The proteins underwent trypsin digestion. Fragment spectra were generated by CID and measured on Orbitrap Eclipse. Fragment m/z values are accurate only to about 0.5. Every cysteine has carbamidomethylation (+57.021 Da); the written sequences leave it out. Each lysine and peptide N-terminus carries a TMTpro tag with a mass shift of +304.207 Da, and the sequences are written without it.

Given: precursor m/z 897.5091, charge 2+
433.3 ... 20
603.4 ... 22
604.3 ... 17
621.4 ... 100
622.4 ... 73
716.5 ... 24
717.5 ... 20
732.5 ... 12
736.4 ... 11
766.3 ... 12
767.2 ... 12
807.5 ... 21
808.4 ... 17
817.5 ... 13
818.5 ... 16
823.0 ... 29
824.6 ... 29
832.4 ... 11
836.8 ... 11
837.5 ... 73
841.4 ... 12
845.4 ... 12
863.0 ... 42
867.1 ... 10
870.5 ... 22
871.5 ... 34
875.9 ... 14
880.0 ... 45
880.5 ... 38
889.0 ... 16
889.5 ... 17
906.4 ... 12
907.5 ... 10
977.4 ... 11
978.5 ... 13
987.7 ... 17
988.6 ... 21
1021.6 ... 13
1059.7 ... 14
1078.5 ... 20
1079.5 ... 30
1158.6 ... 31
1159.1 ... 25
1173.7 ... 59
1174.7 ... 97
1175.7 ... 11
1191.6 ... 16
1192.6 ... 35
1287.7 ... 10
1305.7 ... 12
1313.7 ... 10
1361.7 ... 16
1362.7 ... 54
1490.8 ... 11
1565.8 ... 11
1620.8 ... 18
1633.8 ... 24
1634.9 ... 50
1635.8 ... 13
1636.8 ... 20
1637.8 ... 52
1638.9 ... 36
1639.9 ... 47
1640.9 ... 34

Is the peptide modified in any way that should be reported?
Nope.

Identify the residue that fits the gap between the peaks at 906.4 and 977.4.
The match is alanine (A): gap 71.0, residue mass 71.0.

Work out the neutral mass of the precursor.
1793.004 Da, calculated as (m/z − 1.00728) × 2.

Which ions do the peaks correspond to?
621.4 y5
736.4 y6
807.5 y7
906.4 y8
977.4 y9
1078.5 y10
1191.6 y11
1361.7 y13
433.3 b1
603.4 b3
716.5 b4
817.5 b5
987.7 b7
1173.7 b9
1490.8 b12
1287.7 y12-NH3
870.5 b6-H2O
871.5 b6-NH3

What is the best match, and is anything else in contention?
QGLLTAVADLGFER
Reliability: 0.99
Other contenders: none close

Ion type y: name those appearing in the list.
y5, y6, y7, y8, y9, y10, y11 and y13.